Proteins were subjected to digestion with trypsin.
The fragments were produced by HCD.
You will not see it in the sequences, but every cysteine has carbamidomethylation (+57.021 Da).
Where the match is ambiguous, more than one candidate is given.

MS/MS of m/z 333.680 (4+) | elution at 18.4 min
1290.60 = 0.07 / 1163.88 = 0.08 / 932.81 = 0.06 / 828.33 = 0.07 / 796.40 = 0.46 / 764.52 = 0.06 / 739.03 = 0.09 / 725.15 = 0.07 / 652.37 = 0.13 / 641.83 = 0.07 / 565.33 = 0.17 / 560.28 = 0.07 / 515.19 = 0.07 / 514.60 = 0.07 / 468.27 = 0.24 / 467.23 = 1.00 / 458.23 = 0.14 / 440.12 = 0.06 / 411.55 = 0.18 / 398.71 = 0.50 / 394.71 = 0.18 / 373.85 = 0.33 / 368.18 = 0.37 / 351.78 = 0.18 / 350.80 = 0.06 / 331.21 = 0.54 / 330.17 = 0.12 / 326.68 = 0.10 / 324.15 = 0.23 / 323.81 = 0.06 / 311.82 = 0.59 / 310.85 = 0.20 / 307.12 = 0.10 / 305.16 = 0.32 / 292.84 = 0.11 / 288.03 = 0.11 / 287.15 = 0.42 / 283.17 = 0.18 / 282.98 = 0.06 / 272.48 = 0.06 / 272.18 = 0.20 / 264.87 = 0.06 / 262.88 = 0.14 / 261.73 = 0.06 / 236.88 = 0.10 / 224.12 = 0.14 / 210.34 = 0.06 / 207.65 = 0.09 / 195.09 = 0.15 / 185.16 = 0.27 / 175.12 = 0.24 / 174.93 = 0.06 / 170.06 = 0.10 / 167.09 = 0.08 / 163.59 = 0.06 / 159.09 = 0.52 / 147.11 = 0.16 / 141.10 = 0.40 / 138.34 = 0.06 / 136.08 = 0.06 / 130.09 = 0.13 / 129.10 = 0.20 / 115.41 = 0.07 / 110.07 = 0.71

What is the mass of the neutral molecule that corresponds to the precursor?
1330.691 Da, the result of (m/z minus 1.00728) times 4.

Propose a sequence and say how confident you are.
VIWHGSSPHGVR
ID confidence: firm
Lower-ranked matches: nothing close

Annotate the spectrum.
y(1) (175.12), y(3) (331.21), y(4) (468.27), y(5) (565.33), y(5)²⁺ (283.17), y(6) (652.37), y(6)²⁺ (326.68), y(8) (796.40), y(8)²⁺ (398.71), y(9)²⁺ (467.23), y(9)³⁺ (311.82), y(10)²⁺ (560.28), y(10)³⁺ (373.85), y(11)³⁺ (411.55), y(9)-H2O²⁺ (458.23), a(2) (185.16), int. HG-CO (167.09), int. HG (195.09), int. WH (324.15), H immonium (110.07), W immonium (159.09)